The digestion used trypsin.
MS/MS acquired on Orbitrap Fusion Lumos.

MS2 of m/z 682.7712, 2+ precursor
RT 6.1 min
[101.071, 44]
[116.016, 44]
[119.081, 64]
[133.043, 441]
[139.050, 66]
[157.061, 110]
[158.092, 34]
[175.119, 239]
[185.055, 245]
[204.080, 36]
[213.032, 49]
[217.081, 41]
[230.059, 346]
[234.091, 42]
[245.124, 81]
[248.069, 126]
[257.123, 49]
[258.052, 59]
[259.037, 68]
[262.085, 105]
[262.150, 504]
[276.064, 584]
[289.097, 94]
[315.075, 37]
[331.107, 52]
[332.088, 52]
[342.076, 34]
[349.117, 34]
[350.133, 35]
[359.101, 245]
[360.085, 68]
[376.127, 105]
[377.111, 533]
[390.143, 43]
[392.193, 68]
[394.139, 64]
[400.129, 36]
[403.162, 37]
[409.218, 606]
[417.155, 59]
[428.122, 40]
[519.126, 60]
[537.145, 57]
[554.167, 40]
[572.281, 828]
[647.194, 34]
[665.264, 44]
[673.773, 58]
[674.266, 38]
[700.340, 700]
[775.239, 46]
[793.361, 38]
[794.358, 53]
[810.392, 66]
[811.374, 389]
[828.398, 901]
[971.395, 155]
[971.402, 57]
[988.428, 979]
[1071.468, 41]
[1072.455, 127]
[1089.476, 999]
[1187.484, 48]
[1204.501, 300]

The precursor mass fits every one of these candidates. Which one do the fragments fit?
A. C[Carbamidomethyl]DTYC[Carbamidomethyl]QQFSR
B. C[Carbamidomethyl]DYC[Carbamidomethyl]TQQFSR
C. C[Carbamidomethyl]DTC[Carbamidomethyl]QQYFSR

Select C (C[Carbamidomethyl]DTC[Carbamidomethyl]QQYFSR).

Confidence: 0.99
Peaks accounted for:
175.12  y1
262.15  y2
409.22  y3
572.28  y4
700.34  y5
828.40  y6
988.43  y7
1089.48  y8
1204.50  y9
276.06  b2
377.11  b3
537.15  b4
158.09  y1-17
245.12  y2-17
392.19  y3-17
810.39  y6-18
811.37  y6-17
971.40  y7-17
1071.47  y8-18
1072.46  y8-17
1187.48  y9-17
258.05  b2-18
359.10  b3-18
519.13  b4-18
647.19  b5-18
133.04  a1
248.07  a2
349.12  a3
217.08  internal-DT
234.09  internal-TC[Carbamidomethyl]-28
257.12  internal-QQ
262.09  internal-TC[Carbamidomethyl]
289.10  internal-C[Carbamidomethyl]Q
390.14  internal-TC[Carbamidomethyl]Q
417.16  internal-C[Carbamidomethyl]QQ
101.07  Imm-Q